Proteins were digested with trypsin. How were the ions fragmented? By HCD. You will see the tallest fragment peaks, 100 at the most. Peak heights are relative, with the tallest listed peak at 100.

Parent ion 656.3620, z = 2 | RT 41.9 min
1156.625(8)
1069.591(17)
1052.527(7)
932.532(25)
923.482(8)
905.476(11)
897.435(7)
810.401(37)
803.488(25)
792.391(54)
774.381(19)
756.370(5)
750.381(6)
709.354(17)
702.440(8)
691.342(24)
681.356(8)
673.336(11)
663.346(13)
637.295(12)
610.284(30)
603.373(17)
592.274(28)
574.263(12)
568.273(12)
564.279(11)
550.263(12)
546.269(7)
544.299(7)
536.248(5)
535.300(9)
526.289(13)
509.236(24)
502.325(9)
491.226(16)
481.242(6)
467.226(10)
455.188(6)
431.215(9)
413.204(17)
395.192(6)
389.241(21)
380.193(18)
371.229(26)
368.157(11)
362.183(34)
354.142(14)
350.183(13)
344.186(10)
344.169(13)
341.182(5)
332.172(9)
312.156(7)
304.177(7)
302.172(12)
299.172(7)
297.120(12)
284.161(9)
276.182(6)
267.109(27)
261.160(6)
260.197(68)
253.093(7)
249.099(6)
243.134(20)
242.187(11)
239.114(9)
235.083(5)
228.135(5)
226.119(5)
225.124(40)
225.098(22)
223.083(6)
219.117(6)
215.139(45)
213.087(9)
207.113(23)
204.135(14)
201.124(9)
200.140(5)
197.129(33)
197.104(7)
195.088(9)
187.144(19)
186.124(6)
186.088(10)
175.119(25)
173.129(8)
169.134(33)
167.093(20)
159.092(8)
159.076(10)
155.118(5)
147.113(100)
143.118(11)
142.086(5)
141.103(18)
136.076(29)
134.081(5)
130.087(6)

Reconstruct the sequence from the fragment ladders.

A precursor at m/z 656.3620 with charge 2+ means a neutral mass of 1310.709 Da.

Reading the y ions from the C-terminus, with water plus a proton (19.018) as the start:
y1 147.113: +128.095 = K
y2 260.197: +113.084 = L/I
y3 389.241: +129.044 = E
y4 502.325: +113.084 = L/I
y5 603.373: +101.048 = T
y6 702.440: +99.067 = V
y7 803.488: +101.048 = T
y8 932.532: +129.044 = E
y9 1069.591: +137.059 = H
y10 1156.625: +87.034 = S
MH+ exceeds the last y ion by 155.09, corresponding to L/I with the terminal +42.01

b ladder as read from the N-terminus, with a proton (1.007) as the base:
b2 243.134: +242.127 = a gap that could be E + L/I, or K + N
b3 380.193: +137.059 = H
b4 509.236: +129.043 = E
b5 610.284: +101.048 = T
b6 709.354: +99.070 = V
b7 810.401: +101.047 = T
b8 923.482: +113.081 = L/I
b9 1052.527: +129.045 = E
From: last b ion; to: whole peptide (MH+ - H2O); difference: 241.18 = a gap that could be K + L/I

Peptide: (+42.01)-LSHETVTIELK | calculated mass: 1310.708 Da. These steps cannot tell L from I.

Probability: 0.99
What each peak is: 130.087 [y1-17], 147.113 [y1], 173.129 [internal-TV-28], 197.104 [internal-SH-28], 201.124 [internal-TV], 215.139 [a2], 225.098 [internal-SH], 225.124 [b2-18], 239.114 [internal-HE-28], 242.187 [y2-18], 243.134 [b2], 249.099 [internal-HE-18], 260.197 [y2], 267.109 [internal-HE], 284.161 [internal-TVT-18], 302.172 [internal-TVT], 354.142 [internal-SHE], 362.183 [b3-18], 368.157 [internal-HET], 371.229 [y3-18], 380.193 [b3], 389.241 [y3], 431.215 [internal-ETVT], 455.188 [internal-SHET], 467.226 [internal-HETV], 481.242 [a4], 491.226 [b4-18], 502.325 [y4], 509.236 [b4], 526.289 [y9-18(2+)], 535.300 [y9(2+)], 592.274 [b5-18], 603.373 [y5], 610.284 [b5], 681.356 [a6], 691.342 [b6-18], 702.440 [y6], 709.354 [b6], 792.391 [b7-18], 803.488 [y7], 810.401 [b7], 905.476 [b8-18], 923.482 [b8], 932.532 [y8], 1052.527 [b9], 1069.591 [y9], 1156.625 [y10]